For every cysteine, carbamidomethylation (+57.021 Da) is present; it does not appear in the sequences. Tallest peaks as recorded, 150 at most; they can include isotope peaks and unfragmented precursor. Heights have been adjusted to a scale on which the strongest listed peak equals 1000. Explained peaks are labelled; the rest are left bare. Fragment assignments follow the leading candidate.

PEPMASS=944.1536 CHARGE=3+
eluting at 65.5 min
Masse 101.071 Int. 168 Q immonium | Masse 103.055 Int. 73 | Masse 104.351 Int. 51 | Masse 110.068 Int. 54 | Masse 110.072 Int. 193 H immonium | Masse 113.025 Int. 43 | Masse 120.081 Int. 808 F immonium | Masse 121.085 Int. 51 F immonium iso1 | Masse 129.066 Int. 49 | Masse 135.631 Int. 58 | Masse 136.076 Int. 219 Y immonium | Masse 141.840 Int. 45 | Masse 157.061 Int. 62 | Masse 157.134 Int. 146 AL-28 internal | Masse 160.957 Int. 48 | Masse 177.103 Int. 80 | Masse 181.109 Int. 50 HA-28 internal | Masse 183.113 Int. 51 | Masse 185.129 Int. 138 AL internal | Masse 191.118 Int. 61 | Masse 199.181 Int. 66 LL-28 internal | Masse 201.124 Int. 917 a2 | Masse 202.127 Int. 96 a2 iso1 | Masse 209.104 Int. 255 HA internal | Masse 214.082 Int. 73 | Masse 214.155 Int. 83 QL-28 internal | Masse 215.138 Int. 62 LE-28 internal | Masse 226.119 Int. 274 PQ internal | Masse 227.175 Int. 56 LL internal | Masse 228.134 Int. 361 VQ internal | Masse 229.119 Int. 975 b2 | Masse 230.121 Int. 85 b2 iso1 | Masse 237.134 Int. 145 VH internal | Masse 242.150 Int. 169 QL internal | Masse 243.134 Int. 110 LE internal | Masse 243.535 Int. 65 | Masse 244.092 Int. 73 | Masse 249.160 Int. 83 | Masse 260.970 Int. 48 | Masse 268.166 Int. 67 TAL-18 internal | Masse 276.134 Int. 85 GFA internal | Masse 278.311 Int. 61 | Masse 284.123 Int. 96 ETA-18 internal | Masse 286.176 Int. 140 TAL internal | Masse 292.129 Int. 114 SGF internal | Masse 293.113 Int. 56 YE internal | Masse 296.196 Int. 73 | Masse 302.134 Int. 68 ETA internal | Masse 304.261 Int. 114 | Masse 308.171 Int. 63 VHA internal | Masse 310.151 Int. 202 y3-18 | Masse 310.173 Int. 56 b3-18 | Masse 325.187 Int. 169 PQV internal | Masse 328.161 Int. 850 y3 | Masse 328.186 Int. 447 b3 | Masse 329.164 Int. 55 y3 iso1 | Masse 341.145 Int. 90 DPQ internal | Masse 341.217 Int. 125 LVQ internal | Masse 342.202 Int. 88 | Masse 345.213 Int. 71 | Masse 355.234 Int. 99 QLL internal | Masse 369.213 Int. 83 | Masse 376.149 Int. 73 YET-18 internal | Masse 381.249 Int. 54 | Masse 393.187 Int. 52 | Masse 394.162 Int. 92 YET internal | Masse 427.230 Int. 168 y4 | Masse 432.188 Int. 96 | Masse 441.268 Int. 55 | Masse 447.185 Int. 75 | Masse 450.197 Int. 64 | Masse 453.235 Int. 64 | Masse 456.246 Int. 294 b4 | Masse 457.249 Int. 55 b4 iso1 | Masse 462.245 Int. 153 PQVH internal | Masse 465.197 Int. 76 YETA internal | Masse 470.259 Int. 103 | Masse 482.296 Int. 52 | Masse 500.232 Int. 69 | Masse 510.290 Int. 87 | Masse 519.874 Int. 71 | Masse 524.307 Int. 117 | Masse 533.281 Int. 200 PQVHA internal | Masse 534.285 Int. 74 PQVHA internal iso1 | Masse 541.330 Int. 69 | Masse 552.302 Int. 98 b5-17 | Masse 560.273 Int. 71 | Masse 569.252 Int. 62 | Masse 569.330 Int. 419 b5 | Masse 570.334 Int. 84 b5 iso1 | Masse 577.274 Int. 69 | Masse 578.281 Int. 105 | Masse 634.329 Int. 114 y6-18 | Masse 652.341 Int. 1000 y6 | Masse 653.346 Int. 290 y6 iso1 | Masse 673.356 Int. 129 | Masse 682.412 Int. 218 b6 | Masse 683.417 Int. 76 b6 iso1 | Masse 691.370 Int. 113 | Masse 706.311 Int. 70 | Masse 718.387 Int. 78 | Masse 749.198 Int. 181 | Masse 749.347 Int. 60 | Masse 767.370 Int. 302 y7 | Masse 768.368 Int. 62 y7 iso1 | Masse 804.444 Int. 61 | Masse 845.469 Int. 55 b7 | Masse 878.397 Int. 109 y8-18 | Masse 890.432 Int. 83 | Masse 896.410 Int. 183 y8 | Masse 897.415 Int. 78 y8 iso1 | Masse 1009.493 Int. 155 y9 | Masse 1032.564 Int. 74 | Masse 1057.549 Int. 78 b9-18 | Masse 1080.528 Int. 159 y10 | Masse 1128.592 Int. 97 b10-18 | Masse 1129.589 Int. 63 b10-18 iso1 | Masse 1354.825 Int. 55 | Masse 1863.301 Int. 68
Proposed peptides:
  DLVQLLYETALLSSGFALEDPQVHAT - 0.99
Modifications: none
Theoretical neutral mass: 2829.4436 Da
Share of listed intensity explained: 77%
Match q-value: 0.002
Precursor neutral mass: 2829.439 Da

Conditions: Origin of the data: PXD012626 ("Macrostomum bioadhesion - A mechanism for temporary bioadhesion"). organism=Macrostomum lignano. Enzymatic digestion was performed using trypsin. Instrument used: Q Exactive. Fragmentation used: HCD.